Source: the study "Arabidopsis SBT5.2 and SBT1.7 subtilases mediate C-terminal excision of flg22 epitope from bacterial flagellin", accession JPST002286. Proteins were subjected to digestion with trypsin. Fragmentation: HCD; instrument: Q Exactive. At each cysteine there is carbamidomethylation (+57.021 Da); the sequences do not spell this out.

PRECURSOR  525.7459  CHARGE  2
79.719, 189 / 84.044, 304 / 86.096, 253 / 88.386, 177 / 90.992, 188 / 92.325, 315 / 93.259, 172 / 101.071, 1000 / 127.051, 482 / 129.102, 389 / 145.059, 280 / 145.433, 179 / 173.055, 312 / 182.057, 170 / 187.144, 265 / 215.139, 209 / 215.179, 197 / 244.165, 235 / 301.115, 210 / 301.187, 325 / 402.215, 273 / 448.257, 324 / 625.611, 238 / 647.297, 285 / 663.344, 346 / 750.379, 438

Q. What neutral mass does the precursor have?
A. It comes to 1049.477 Da, via (m/z − 1.00728) × 2.

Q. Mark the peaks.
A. 244.165 = y2 +PK; 301.187 = y3 +G; 448.257 = y4 +F; 663.344 = y6 +SQ; 750.379 = y7 +S; 173.055 = b2 +GD; 301.115 = b3 +Q; 129.102 = y1-H2O; 145.059 = a2; 84.044 = Imm-Q-NH3; 101.071 = Imm-Q

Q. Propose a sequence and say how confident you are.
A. GDQSSQFGPK
Estimated confidence: 0.99

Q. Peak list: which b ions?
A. b2 and b3.

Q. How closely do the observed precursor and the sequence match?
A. Calculated m/z: 525.7462; error: -0.5 ppm.

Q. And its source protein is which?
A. Alpha-L-fucosidase 1 (FUC1, Q8GW72, Arabidopsis thaliana), residues 361 to 370 (shared; other genes: 2).